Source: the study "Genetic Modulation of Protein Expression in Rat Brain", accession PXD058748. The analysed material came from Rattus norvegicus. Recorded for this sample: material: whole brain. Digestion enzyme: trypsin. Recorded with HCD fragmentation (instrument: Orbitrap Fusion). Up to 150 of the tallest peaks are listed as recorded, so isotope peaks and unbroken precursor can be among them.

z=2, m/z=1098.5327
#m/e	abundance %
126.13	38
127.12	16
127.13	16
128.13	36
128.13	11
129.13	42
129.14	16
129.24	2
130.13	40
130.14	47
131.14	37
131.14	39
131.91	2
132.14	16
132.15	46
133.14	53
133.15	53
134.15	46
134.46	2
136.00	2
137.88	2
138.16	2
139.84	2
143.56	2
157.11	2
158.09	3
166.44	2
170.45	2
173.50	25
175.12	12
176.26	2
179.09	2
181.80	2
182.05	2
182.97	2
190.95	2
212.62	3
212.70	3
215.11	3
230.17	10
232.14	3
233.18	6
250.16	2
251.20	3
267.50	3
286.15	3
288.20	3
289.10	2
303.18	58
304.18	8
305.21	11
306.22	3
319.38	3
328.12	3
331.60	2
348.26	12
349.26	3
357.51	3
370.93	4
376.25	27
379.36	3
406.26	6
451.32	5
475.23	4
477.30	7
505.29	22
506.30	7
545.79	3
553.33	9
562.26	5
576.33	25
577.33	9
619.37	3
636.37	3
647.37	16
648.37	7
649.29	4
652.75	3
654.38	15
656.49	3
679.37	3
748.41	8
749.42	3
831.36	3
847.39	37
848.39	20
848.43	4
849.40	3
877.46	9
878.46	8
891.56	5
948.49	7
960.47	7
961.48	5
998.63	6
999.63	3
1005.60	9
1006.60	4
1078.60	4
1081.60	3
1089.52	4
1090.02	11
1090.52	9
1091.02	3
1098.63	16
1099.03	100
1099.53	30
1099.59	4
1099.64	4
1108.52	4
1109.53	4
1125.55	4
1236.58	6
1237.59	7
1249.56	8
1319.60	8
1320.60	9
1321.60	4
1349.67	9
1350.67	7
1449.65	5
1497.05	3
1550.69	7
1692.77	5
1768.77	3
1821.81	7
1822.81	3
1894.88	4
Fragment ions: y3+ 303.18; reporter 133.15; reporter 133.14; reporter 130.14; reporter 134.15; reporter 132.15; reporter 129.13; reporter 130.13; reporter 131.14; reporter 126.13; reporter 131.14; y9+ 847.39; reporter 128.13; b1+ 376.25; b3+ 576.33; b2+ 505.29; y9+ iso1 848.39; reporter 127.12; reporter 132.14; b4+ 647.37; reporter 129.14; reporter 127.13; a1+ 348.26; y1+ 175.12; intact tag 305.21; p-NH3++ 1090.02; reporter 128.13; y13+ iso1 1320.60; b6+ 877.46; p-NH3++ iso1 1090.52; b3+ iso1 577.33; b10+ 1349.67; b6+ iso1 878.46; y3+ iso1 304.18; b5+ 748.41; y13+ 1319.60; b10+ iso1 1350.67; b9+ iso1 1237.59; b4+ iso1 648.37; b2+ iso1 506.30; a2+ 477.30; b7+ 948.49; y10+ 960.47; b9+ 1236.58; y10+ iso1 961.48; y6+ 562.26; y7+ 649.29; y5+ 475.23; b8+ 1108.52; p-H2O++ 1089.52; b8+ iso1 1109.53; y13+ iso2 1321.60; y9+ iso2 849.40; a1+ iso1 349.26; b5+ iso1 749.42; a4+ 619.37; y3-NH3+ 286.15; intact tag iso1 306.22; y1-NH3+ 158.09; p-NH3++ iso2 1091.02; y2-NH3+ 215.11; y2+ 232.14; y1-H2O+ 157.11; internal C[+57.0215]Q 289.10
Candidate: [+304.2071]-AEAATEAC[+57.0215]QLPTSSGDAGR - secure
Chemical formula: C82[13C]7H147N25[15N]2O35S
Monoisotopic mass: 2195.0449 Da
Bonds covered: 16 of 18
Protein: DCN1-like protein 3 (Dcun1d3, Q4V8B2)
Location: 59-77
Neutral mass: 2195.051 Da